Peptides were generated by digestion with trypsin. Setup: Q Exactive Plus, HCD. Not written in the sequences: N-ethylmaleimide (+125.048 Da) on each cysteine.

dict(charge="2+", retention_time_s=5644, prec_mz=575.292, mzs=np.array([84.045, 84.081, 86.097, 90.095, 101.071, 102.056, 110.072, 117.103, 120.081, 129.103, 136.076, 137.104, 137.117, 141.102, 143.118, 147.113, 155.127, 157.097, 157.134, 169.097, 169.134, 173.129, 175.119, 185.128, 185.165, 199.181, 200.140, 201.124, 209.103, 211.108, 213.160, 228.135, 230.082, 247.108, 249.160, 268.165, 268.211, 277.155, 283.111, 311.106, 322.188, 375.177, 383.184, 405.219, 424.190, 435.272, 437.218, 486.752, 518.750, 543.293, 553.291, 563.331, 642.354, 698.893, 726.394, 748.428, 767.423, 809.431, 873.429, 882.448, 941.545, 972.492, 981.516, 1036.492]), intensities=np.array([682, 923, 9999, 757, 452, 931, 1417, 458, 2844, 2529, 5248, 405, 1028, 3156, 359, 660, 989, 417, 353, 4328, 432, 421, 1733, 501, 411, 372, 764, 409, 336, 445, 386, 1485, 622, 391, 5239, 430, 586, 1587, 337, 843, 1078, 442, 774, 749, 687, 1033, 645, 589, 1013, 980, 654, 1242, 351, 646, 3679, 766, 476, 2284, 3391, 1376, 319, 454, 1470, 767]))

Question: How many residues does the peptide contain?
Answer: 8 amino acid residues.

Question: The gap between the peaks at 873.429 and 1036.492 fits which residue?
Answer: Measured gap 163.063 versus residue mass 163.063: a match to tyrosine (Y).

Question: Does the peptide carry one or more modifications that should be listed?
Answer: Yes, it is modified: oxidation on M3.

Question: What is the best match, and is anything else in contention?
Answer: LYM[Oxidation]YQLFR
Probability: 99%

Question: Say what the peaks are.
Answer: imm. Q-NH3 = 84.045 | imm. L/I = 86.097 | imm. Q = 101.071 | imm. F = 120.081 | imm. Y = 136.076 | y1 = 175.119 | a2 = 249.160 | b2 = 277.155 | internal-YM[Oxidation]-CO = 283.111 | internal-YM[Oxidation] = 311.106 | y2 = 322.188 | y6-CH4SO++ = 405.219 | b3 = 424.190 | y3 = 435.272 | y6++ = 437.218 | y7-CH4SO++ = 486.752 | y7++ = 518.750 | precursor-CH4SO++ = 543.293 | y4 = 563.331 | y5 = 726.394 | y6-CH4SO = 809.431 | y6 = 873.429 | y7-CH4SO = 972.492 | y7 = 1036.492

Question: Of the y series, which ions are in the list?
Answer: y1, y2, y3, y4, y5, y6 and y7.

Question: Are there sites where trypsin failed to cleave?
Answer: Count: 0.

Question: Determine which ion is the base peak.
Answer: The identity of the m/z 86.097 peak is imm. L/I: the immonium ion of leucine or isoleucine.